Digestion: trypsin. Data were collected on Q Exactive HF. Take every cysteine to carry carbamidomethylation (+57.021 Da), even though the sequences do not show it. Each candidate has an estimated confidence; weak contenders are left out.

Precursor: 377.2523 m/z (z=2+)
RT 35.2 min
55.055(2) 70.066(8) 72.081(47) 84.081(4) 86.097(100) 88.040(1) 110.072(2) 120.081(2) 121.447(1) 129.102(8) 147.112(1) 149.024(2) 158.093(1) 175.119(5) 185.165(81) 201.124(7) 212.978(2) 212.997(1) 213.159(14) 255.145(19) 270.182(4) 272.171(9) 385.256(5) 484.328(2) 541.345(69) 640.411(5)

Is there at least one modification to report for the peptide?
No modification to report.

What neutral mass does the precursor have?
Result 752.490 Da; calc: (m/z − 1.00728) × 2.

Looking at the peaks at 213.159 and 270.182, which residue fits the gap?
Delta = 57.023; match: glycine (G) (residue mass 57.021).

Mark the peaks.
{"y1 +R": 175.12, "y2 +P": 272.17, "y3 +I": 385.26, "y4 +V": 484.33, "y5 +G": 541.35, "y6 +V": 640.41, "b2 +LV": 213.16, "b3 +G": 270.18, "y1-NH3": 158.09, "y2-NH3": 255.15, "a2": 185.17, "immonium P": 70.07, "immonium V": 72.08, "immonium L/I": 86.10}

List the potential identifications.
LVGVIPR - 0.99

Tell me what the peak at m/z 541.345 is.
m/z 541.345 represents y5, namely the last 5 residues (GVIPR), charge 1+.

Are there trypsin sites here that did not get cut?
No missed sites.

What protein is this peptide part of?
Betaine/proline/choline family ABC transporter ATP-binding protein (NMQ05_00690, A0ACD4B6F9, Microbacterium maritypicum), residues 376 to 382 (other genes whose proteins hold it: 1).

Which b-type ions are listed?
b2 and b3.